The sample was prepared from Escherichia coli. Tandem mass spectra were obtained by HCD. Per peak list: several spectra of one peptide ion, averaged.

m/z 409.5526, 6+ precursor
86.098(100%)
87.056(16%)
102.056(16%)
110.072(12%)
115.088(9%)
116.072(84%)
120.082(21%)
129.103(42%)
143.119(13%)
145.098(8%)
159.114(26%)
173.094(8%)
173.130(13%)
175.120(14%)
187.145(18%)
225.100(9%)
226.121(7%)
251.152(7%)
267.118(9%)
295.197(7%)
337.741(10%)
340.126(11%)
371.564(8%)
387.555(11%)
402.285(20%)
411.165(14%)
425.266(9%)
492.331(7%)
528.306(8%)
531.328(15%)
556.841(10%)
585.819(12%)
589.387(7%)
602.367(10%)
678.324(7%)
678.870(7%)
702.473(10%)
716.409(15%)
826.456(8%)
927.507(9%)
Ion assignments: 175.12 y1; 425.27 y3; 826.46 y7; 927.51 y8; 528.31 y9++; 585.82 y10++; 678.87 y12++; 225.10 b2; 340.13 b3; 411.17 b4; 678.32 b7-H2O; 86.10 imm L/I; 102.06 imm E; 110.07 imm H
Candidates: {"SHDALTAVTSLSVDKTSGEKHLR": "high"}
Modified residues: none
Molecular formula: C103H174N32O37
Theoretical neutral mass: 2451.2718 Da
Explained intensity: 36%
Backbone bonds with an ion: 10 of 22
Taxon: Escherichia coli